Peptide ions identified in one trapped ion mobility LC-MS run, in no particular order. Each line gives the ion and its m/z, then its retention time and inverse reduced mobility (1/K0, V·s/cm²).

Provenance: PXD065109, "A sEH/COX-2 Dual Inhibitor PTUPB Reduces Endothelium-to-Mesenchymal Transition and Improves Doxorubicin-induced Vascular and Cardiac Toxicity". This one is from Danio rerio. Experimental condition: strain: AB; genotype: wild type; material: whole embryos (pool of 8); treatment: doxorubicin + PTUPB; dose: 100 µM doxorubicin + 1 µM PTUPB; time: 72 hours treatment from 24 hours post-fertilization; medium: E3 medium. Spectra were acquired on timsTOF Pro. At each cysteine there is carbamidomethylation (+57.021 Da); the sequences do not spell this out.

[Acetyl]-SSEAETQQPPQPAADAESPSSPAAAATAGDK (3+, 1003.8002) RT 33.9 min; 1/K0 = 1.011
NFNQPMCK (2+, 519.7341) RT 23.8 min; 1/K0 = 0.805
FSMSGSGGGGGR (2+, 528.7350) RT 22.9 min; 1/K0 = 0.803
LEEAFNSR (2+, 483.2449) RT 25.1 min; 1/K0 = 0.801
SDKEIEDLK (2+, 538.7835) RT 23.4 min; 1/K0 = 0.850
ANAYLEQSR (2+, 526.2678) RT 23.0 min; 1/K0 = 0.833
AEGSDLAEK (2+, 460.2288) RT 18.1 min; 1/K0 = 0.770
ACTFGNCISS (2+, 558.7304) RT 36.8 min; 1/K0 = 0.819
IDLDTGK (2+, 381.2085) RT 24.2 min; 1/K0 = 0.704
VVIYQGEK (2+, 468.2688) RT 25.7 min; 1/K0 = 0.810
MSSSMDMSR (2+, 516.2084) RT 23.1 min; 1/K0 = 0.800
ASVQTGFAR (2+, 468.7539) RT 25.0 min; 1/K0 = 0.784
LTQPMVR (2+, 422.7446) RT 25.7 min; 1/K0 = 0.743
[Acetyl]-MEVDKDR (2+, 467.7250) RT 22.9 min; 1/K0 = 0.780
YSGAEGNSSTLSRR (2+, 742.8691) RT 20.2 min; 1/K0 = 0.970
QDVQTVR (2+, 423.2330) RT 18.1 min; 1/K0 = 0.748
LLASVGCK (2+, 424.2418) RT 26.4 min; 1/K0 = 0.751
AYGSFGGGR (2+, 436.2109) RT 23.6 min; 1/K0 = 0.760
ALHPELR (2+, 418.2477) RT 23.9 min; 1/K0 = 0.822
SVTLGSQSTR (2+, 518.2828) RT 22.4 min; 1/K0 = 0.817
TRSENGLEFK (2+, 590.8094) RT 25.3 min; 1/K0 = 0.833
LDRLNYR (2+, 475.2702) RT 23.8 min; 1/K0 = 0.808
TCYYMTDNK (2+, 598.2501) RT 25.0 min; 1/K0 = 0.875
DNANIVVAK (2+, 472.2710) RT 25.1 min; 1/K0 = 0.781
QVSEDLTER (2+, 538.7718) RT 23.7 min; 1/K0 = 0.828
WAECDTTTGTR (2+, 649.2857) RT 23.0 min; 1/K0 = 0.871
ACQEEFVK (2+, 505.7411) RT 24.2 min; 1/K0 = 0.820
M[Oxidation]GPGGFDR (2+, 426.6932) RT 21.8 min; 1/K0 = 0.729
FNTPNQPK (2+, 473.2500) RT 22.2 min; 1/K0 = 0.780
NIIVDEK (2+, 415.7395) RT 25.6 min; 1/K0 = 0.761
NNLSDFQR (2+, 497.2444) RT 26.4 min; 1/K0 = 0.808
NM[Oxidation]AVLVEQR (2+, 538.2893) RT 25.7 min; 1/K0 = 0.831
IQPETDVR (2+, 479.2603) RT 22.5 min; 1/K0 = 0.806
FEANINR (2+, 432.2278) RT 24.8 min; 1/K0 = 0.755
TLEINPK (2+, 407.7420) RT 26.8 min; 1/K0 = 0.774
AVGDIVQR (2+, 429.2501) RT 25.5 min; 1/K0 = 0.763
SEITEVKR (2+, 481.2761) RT 20.1 min; 1/K0 = 0.800
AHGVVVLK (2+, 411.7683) RT 25.0 min; 1/K0 = 0.783
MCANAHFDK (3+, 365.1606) RT 21.6 min; 1/K0 = 0.695
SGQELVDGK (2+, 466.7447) RT 20.8 min; 1/K0 = 0.750
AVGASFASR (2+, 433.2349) RT 24.7 min; 1/K0 = 0.753
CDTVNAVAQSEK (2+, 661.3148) RT 23.1 min; 1/K0 = 0.901
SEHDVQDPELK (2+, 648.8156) RT 22.7 min; 1/K0 = 0.890
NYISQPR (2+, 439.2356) RT 22.7 min; 1/K0 = 0.776
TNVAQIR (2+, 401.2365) RT 22.3 min; 1/K0 = 0.740
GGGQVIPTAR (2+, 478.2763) RT 25.4 min; 1/K0 = 0.765
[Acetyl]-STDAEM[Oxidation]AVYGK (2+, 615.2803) RT 32.7 min; 1/K0 = 0.888
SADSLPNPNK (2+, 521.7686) RT 23.3 min; 1/K0 = 0.824
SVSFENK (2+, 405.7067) RT 22.0 min; 1/K0 = 0.729